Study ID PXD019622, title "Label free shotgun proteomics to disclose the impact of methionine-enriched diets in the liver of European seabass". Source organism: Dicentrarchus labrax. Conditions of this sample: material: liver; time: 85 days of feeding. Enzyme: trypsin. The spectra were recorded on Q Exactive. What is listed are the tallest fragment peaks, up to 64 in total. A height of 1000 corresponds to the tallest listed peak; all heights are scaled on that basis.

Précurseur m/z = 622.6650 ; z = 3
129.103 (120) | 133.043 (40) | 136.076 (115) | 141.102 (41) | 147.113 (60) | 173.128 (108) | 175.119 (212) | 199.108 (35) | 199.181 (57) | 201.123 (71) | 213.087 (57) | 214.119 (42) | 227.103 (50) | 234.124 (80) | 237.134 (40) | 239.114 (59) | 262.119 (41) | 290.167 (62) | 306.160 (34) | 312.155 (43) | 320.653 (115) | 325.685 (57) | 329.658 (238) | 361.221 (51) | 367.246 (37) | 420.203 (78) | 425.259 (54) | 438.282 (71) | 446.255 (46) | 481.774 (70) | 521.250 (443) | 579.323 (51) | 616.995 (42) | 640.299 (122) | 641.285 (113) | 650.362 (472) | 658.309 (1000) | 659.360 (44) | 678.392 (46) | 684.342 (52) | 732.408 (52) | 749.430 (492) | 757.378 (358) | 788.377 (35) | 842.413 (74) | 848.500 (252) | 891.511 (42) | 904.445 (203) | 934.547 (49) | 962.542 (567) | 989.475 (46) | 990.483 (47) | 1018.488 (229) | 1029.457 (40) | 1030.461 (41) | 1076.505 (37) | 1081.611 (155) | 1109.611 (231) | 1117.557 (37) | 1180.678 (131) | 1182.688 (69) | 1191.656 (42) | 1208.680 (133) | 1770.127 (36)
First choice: APIRPDVVNFVHTNMR (confidence 0.99)
Mods: none
Elemental formula: C82H132N26O22S
Precursor mass error: +0.1 ppm
Backbone bonds with an ion: 11 of 15
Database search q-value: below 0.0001
Protein: Ribosomal protein L4 (rpl4, A0A8C4DWV1)
Position in protein: 20-35
Species: Dicentrarchus labrax
Peak assignments:
141.102 a(2)
175.119 y(1)
213.087 internal PD
214.119 internal VN
234.124 internal NF-CO
237.134 internal VH
239.114 internal HT
262.119 internal NF
306.160 y(2)
312.155 internal PDV
320.653 y(5)-H2O++
325.685 b(6)++
329.658 y(5)++
367.246 internal PIR
420.203 y(3)
438.282 b(4)
481.774 b(9)++
521.250 y(4)
579.323 internal PIRPD
616.995 precursor-NH3+++
640.299 y(5)-H2O
641.285 y(5)-NH3
650.362 b(6)
658.309 y(5)
678.392 internal PIRPDV
732.408 b(7)-NH3
749.430 b(7)
757.378 y(6)
848.500 b(8)
904.445 y(7)
934.547 a(9)
962.542 b(9)
1018.488 y(8)
1081.611 a(10)
1109.611 b(10)
1117.557 y(9)
1180.678 a(11)
1191.656 b(11)-NH3
1208.680 b(11)